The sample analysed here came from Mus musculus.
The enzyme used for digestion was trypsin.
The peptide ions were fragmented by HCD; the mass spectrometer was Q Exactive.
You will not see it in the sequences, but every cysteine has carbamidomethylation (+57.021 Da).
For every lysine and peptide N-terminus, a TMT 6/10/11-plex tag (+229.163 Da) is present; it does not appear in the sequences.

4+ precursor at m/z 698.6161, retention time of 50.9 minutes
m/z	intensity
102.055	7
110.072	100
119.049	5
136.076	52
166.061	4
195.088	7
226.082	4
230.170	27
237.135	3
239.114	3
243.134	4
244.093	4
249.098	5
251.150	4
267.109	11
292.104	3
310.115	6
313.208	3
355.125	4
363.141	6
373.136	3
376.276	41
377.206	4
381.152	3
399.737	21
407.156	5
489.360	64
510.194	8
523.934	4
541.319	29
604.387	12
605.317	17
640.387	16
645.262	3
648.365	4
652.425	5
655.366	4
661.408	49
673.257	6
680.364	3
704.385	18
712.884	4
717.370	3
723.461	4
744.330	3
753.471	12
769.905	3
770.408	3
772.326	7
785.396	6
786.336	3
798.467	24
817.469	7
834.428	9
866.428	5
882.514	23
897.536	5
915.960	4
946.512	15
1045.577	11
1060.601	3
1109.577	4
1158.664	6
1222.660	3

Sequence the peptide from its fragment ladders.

Since the precursor at m/z 698.6161 has charge 4+, its neutral mass is 2790.435 Da.

From the C-terminus, the y series, with water plus one proton (19.018) as its origin:
y1 376.276: +357.258 = K(+229.16)
y2 489.360: +113.084 = L/I
y3 604.387: +115.027 = D
y4 661.408: +57.021 = G
y5 798.467: +137.059 = H
y6 897.536: +99.069 = V
y7 1060.601: +163.065 = Y
Last y ion to MH+: 1730.84 = a gap, not read here

b series, read from the N-terminus, beginning at a proton (1.007):
b1 377.206: +376.199 = M(+15.99) with the terminal +229.16
b3 605.317: +228.111 = possibly D + L/I, or E + V, or M + P (order not shown)
b4 704.385: +99.068 = V
b5 817.469: +113.084 = L/I
b6 946.512: +129.043 = E
b7 1109.577: +163.065 = Y
b8 1222.660: +113.083 = L/I

Given the precursor mass, the b ion at 1222.660 and the y ion at 1060.601 break bonds that are 509.19 apart: a gap, not read here

These steps get as far as M(ox)[228.111]VLEYL[509.19]YVHGDLK, leaving the gaps open. Leu and Ile weigh the same, so both are written L.

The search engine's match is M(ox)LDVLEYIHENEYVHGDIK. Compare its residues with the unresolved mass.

228.111 Da is LD, whose residues add up to 228.111.
509.19 Da is HENE, whose residues add up to 509.187.
Peptide mass: 2790.430 Da (calculated).

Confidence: 0.99
Ions assigned: 376.276 y1; 489.360 y2; 604.387 y3; 661.408 y4; 798.467 y5; 399.737 y5^2; 897.536 y6; 1060.601 y7; 785.396 y11^2; 523.934 y11^3; 377.206 b1; 605.317 b3; 704.385 b4; 817.469 b5; 946.512 b6; 1109.577 b7; 1222.660 b8; 680.364 b9^2; 866.428 b12^2; 541.319 b3-CH4SO; 640.387 b4-CH4SO; 753.471 b5-CH4SO; 882.514 b6-CH4SO; 1045.577 b7-CH4SO; 1158.664 b8-CH4SO; 195.088 HG internal; 226.082 EN-H2O internal; 237.135 VH internal; 239.114 HE-CO internal; 243.134 LE internal; 244.093 EN internal; 249.098 HE-H2O internal; 251.150 IH internal; 267.109 HE internal; 310.115 HGD internal; 355.125 ENE-H2O internal; 363.141 HEN-H2O internal; 373.136 ENE internal; 381.152 HEN internal; 407.156 NEY internal; 510.194 HENE internal; 102.055 imm(E); 110.072 imm(H); 136.076 imm(Y); 230.170 cleaved tag